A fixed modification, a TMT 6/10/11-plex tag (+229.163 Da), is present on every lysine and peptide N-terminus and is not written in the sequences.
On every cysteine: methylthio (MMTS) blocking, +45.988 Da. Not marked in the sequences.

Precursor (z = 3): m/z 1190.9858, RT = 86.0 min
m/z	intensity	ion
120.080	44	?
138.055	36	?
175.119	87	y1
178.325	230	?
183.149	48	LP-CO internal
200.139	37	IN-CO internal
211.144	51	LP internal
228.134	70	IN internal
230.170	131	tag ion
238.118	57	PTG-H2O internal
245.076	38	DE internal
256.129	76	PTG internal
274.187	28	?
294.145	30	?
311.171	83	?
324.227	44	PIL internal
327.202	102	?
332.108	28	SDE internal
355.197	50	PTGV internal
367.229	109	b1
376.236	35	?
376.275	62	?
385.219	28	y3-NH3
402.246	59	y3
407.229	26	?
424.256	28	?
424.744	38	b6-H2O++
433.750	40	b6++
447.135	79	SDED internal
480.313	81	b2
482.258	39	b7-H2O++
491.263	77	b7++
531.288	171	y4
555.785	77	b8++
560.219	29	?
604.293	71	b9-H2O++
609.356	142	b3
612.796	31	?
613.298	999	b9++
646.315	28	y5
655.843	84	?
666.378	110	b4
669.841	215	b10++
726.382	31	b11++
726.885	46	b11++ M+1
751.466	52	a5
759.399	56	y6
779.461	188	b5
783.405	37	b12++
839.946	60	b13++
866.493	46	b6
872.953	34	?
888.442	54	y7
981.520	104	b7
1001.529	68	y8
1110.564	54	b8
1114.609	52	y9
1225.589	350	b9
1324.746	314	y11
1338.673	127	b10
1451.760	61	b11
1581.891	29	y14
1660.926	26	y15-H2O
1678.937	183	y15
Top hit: HLEGISDEDIINITLPTGVPILLELDENLR (99%)
Molecular formula: C156[13C]4H265N38[15N]O52
Theoretical neutral mass: 3569.9395 Da
Intensity explained: 85%
Backbone bonds with an ion: 24 of 29
From protein: Bisphosphoglycerate mutase (Bpgm, P15327)
Species: Mus musculus
Precursor neutral mass: 3569.936 Da
Order not shown by the fragments: T14-L15, T17-V19, P20-I21, N28-L29

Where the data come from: The sample was prepared from Mus musculus. The sample: strain: C57BL/6J; material: quadriceps muscle; extract: TiO2 phosphopeptide enrichment (acetyl-lysine flow-through); sex: male; mixed groups: young, aged, aged + Corylin, pooled reference. Protein digestion was performed with trypsin. Spectrometer: Orbitrap Fusion Lumos.